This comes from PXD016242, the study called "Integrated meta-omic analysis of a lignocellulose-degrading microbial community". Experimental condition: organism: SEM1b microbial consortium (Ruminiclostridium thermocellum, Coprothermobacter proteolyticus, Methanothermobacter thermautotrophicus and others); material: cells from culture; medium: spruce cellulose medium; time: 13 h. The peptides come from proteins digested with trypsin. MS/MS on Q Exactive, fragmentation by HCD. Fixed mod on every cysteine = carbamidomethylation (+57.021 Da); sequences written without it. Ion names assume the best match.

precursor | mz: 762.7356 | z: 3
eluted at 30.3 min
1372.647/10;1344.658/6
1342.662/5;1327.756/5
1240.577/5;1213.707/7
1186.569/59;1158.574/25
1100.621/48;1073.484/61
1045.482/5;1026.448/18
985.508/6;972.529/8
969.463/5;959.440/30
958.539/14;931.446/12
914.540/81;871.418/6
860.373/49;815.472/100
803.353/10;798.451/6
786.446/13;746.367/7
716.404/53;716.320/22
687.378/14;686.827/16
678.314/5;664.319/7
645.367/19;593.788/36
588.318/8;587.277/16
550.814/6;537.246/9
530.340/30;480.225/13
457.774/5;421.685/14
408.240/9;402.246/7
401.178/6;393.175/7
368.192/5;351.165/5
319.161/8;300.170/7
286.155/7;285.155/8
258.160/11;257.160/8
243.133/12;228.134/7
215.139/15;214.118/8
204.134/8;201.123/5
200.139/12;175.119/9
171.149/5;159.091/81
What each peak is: 530.340 y(4) | 645.367 y(5) | 716.404 y(6) | 815.472 y(7) | 408.240 y(7) 2+ | 914.540 y(8) | 457.774 y(8) 2+ | 1100.621 y(9) | 550.814 y(9) 2+ | 1213.707 y(10) | 1327.756 y(11) | 401.178 b(3) | 587.277 b(5) | 716.320 b(6) | 803.353 b(7) | 860.373 b(8) | 959.440 b(9) | 480.225 b(9) 2+ | 1073.484 b(10) | 537.246 b(10) 2+ | 1186.569 b(11) | 593.788 b(11) 2+ | 1372.647 b(12) | 686.827 b(12) 2+ | 200.139 y(3)-NH3 2+ | 257.160 y(4)-NH3 2+ | 798.451 y(7)-NH3 | 393.175 b(7)-H2O 2+ | 421.685 b(8)-H2O 2+ | 678.314 b(12)-NH3 2+ | 931.446 a(9) | 1045.482 a(10) | 1158.574 a(11) | 1344.658 a(12) | 214.118 int VN | 228.134 int NL | 258.160 int WV-CO | 286.155 int WV | 300.170 int LW | 159.091 imm W
Ranking:
  RDESVESGVNLWVVADNIRK (99%)
Modified residues: none
Molecular formula: C98H160N30O33
Theoretical neutral mass: 2285.1764 Da
Explained intensity: 82%
Backbone bonds with an ion: 13 of 19
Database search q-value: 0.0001
Precursor neutral mass: 2285.185 Da